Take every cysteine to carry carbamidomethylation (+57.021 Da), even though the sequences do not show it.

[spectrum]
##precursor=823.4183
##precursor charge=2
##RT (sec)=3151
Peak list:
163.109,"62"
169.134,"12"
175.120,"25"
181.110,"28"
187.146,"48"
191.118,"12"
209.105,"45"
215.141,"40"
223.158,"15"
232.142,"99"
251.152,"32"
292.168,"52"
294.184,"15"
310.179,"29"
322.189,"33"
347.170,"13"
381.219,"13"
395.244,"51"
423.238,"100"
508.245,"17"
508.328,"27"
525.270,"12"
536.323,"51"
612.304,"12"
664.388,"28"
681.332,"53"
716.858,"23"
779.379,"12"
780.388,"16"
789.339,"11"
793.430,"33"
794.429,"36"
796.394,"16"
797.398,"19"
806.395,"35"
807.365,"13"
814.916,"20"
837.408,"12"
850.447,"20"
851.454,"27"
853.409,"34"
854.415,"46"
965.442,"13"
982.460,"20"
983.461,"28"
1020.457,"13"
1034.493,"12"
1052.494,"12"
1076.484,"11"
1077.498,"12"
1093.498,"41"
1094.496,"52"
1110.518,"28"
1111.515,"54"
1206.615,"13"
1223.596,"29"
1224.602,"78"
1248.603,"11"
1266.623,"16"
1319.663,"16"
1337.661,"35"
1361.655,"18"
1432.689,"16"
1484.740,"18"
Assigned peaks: none made
Match: unidentified
Neutral mass: 1644.822 Da

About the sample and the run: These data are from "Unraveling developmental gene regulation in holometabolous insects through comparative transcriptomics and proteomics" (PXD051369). Organism: Bombyx mori. Sample details: material: whole animal; time: egg, freshly laid (white); stage: egg. The proteins had been digested by trypsin. These are HCD spectra acquired on Orbitrap Exploris 480.